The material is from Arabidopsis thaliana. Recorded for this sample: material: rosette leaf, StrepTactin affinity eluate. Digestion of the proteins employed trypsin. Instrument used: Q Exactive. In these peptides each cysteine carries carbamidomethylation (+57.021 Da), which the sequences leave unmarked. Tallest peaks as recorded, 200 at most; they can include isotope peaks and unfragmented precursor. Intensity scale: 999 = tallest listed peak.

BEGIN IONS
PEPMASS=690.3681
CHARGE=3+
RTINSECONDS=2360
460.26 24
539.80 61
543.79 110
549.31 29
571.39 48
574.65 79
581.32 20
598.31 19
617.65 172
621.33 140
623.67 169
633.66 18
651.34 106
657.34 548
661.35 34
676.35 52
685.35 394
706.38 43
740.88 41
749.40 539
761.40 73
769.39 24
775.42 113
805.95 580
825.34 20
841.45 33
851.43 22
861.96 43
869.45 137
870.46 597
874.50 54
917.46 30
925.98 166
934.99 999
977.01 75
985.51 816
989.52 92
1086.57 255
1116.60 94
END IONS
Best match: VTEELKQYFRPEFLNR (prob. 0.99)
Mods: none; Molecular formula: C95H145N25O27; Calculated monoisotopic mass: 2068.0742 Da; Error: +4.0 ppm; Backbone bonds with an ion: 10 of 15; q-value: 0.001; Precursor neutral mass: 2068.082 Da
Interpreted peaks:
539.80	y8(2+)
549.31	y4
621.33	y9(2+)
657.34	y15(3+)
676.35	y10-H2O(2+)
685.35	y10(2+)
740.88	y11-NH3(2+)
749.40	y11(2+)
775.42	y6
805.95	y12(2+)
861.96	y13-NH3(2+)
870.46	y13(2+)
925.98	y14-H2O(2+)
934.99	y14(2+)
977.01	y15-NH3(2+)
985.51	y15(2+)